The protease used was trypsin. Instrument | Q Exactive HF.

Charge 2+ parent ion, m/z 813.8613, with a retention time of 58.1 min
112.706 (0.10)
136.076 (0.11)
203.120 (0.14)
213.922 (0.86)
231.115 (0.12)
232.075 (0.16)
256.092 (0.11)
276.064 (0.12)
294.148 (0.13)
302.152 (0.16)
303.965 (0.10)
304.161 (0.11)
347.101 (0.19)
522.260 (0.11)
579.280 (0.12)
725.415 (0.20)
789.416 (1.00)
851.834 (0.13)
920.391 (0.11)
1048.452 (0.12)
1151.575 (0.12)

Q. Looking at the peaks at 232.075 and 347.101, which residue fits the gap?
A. The difference is 115.026, which corresponds to aspartate (D), residue mass 115.027.

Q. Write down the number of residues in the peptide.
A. Number of residues: 14.

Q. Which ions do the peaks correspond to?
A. 294.148 y2 +M(ox)K, 522.260 y4 +DI, 579.280 y5 +G, 789.416 y7 +PL, 1151.575 y10 +SFQ, 232.075 b2 +AC(cam), 347.101 b3 +D, 725.415 y7-CH4SO, 276.064 C(cam)D internal

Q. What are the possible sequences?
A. AC(cam)DESFQPLGDIM(ox)K [firm, 99%]

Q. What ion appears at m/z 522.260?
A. Peak at m/z 522.260, assigned y4: the last 4 residues (DIMK), charge 1+.

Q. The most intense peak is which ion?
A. The peak at m/z 789.416 comes from y7, that is, the last 7 residues (PLGDIMK), charge 1+.

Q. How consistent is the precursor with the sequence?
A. The calculated m/z is 813.8605, so the error is +0.9 ppm.